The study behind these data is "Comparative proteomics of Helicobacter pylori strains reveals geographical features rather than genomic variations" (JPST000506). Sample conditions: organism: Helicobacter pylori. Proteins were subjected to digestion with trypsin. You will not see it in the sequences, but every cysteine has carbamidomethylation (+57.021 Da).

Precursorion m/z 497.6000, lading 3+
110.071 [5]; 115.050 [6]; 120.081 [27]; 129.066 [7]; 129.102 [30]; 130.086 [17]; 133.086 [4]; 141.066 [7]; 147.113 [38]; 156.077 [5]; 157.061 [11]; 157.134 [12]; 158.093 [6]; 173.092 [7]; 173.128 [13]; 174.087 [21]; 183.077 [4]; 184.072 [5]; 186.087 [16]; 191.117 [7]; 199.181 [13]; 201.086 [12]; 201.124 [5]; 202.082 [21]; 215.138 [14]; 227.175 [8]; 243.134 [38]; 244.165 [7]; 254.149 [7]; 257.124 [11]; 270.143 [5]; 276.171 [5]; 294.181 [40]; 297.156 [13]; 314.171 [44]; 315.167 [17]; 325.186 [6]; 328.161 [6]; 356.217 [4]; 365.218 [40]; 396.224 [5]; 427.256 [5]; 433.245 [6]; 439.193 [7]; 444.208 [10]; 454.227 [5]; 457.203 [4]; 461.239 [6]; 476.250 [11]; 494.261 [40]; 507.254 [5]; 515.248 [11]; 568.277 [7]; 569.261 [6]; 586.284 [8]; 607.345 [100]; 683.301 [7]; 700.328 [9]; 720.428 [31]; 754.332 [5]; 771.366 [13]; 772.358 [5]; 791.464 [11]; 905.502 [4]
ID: NSIEAANAIIEAFK
P(correct): 99%
Lower-ranked matches: none
Monoisotopic mass: 1489.7777 Da; Share of listed intensity explained: 86%; Bond coverage: 12 of 13; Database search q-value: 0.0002; Source protein: Glutamate--tRNA ligase 1 (gltX1, P96551); Taxon: Helicobacter pylori; Neutral mass: 1489.778 Da; Residues the ladder does not order: N1-S2
Interpreted peaks:
- 147.113: y1 +K
- 294.181: y2 +F
- 365.218: y3 +A
- 494.261: y4 +E
- 607.345: y5 +I
- 720.428: y6 +I
- 791.464: y7 +A
- 905.502: y8 +N
- 202.082: b2 +NS
- 315.167: b3 +I
- 444.208: b4 +E
- 515.248: b5 +A
- 586.284: b6 +A
- 700.328: b7 +N
- 771.366: b8 +A
- 129.102: y1-18
- 130.086: y1-17
- 276.171: y2-18
- 476.250: y4-18
- 184.072: b2-18
- 297.156: b3-18
- 568.277: b6-18
- 569.261: b6-17
- 683.301: b7-17
- 754.332: b8-17
- 174.087: a2
- 158.093: int. AN-28
- 173.092: int. EA-28
- 173.128: int. SI-28
- 183.077: int. EA-18
- 186.087: int. AN
- 199.181: int. II-28
- 201.086: int. EA
- 201.124: int. SI
- 215.138: int. IE-28
- 227.175: int. II
- 243.134: int. IE
- 257.124: int. AAN
- 314.171: int. IEA
- 328.161: int. AANA
- 356.217: int. IIE
- 427.256: int. AIIE
- 461.239: int. IEAF
- 120.081: imm(F)
- 772.358: b8 13C